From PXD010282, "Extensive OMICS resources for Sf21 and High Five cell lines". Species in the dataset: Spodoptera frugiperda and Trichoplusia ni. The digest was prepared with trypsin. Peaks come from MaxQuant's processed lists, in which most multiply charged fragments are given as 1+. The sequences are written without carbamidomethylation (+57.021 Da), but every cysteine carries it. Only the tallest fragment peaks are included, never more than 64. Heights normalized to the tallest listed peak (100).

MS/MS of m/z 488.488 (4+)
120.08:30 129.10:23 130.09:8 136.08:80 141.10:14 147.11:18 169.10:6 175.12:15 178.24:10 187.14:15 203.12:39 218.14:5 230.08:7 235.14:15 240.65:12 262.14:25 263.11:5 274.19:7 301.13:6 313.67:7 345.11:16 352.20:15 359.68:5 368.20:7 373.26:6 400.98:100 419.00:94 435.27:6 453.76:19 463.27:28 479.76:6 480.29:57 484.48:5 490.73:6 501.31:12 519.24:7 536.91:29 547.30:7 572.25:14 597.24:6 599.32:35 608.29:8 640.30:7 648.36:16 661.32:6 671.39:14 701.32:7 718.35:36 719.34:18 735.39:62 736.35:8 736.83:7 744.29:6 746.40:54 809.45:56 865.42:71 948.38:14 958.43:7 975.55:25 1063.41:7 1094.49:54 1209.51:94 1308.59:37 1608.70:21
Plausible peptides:
  KTIHYVDGGDFGNREDK (0.99)
Modifications: none; Explained intensity: 49%; Cleavages seen: 13 of 16; Precursor neutral mass: 1949.923 Da; Residues the ladder does not order: T2-I3, N13-E15
Matched peaks: [(147.11, "y1"), (262.14, "y2"), (661.32, "y5"), (718.35, "y6"), (359.68, "y6++"), (865.42, "y7"), (490.73, "y8++"), (519.24, "y9++"), (1094.49, "y10"), (1209.51, "y11"), (1308.59, "y12"), (1608.70, "y14"), (536.91, "y14+++"), (608.29, "y16+++"), (480.29, "b4"), (240.65, "b4++"), (129.10, "y1-H2O"), (130.09, "y1-NH3"), (701.32, "y6-NH3"), (463.27, "b4-NH3"), (313.67, "b5-NH3++"), (230.08, "internal-DGG"), (301.13, "internal-HY"), (345.11, "internal-DGGD"), (352.20, "internal-TIH"), (120.08, "imm. F"), (136.08, "imm. Y")]